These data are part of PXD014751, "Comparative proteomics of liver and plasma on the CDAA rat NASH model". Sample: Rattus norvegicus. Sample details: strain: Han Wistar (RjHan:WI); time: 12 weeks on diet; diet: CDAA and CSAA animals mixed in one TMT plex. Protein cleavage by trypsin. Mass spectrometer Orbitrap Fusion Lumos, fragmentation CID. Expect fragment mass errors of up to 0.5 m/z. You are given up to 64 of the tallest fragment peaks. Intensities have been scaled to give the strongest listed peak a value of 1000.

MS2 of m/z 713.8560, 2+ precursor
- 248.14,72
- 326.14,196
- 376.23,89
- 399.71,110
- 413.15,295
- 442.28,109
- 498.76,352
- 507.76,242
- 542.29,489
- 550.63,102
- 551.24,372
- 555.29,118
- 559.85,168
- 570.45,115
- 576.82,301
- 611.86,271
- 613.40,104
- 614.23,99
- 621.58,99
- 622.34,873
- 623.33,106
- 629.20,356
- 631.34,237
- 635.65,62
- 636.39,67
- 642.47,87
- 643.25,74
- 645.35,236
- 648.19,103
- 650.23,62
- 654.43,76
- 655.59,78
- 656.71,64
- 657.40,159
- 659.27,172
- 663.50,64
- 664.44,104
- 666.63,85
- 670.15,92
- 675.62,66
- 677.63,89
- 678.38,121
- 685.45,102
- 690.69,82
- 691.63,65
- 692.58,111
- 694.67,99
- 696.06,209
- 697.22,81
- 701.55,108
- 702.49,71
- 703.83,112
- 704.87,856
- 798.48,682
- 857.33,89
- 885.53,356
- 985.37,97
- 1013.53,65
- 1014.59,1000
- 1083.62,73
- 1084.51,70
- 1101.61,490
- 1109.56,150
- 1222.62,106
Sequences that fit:
* (+229.16)-IVQDLSESC(+57.02)F, probability 99%
Error: -2.7 ppm
Bond coverage: 7 of 9
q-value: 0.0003
Source protein: Conserved oligomeric Golgi complex subunit 2 (Cog2, A6KJ08)
Cleavage: one end was not made by the enzyme
Stretches of unproven order: I1-V2, C9-F10
Assignments: y2 (326.14), y3 (413.15), y4 (542.29), y5 (629.20), y7 (857.33), y8 (985.37), b2 (442.28), b3 (570.45), b4 (685.45), b5 (798.48), b6 (885.53), b7 (1014.59), b8 (1101.61), b8-H2O (1083.62), a4 (657.40), prec-H2O++ (704.87)